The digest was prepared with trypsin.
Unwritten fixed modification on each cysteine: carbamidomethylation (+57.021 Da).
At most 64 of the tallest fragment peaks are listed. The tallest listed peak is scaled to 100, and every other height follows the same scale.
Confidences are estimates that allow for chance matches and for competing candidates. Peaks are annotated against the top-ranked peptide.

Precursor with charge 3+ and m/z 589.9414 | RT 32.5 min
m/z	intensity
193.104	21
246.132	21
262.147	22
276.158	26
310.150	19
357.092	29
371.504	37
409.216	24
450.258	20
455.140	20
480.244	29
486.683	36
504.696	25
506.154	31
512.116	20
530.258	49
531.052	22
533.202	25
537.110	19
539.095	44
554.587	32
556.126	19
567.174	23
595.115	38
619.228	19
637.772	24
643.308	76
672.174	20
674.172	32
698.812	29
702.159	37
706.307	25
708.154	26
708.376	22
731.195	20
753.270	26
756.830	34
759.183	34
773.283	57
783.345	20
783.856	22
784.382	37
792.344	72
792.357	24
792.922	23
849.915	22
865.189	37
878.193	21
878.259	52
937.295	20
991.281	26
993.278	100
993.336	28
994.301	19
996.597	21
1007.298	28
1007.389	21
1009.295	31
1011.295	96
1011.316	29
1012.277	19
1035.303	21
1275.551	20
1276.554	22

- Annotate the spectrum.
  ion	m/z
y4	530.258
y5 +Y[Phospho]	773.283
y7 +SF	1007.389
y10^2 +PGI	637.772
y11^2 +H	706.307
y12^2 +T	756.830
y13^2 +A	792.344
y13-H2O^2	783.345

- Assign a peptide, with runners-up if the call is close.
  {"ALATHPGISFY[Phospho]EEPR": "high, 99%"}

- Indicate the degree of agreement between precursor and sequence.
  The computed m/z is 589.9416; the error is therefore -0.3 ppm.

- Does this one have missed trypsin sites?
  Zero.

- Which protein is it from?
  General transcription factor 3C polypeptide 1 (GTF3C1, Q12789), residues 50 to 64.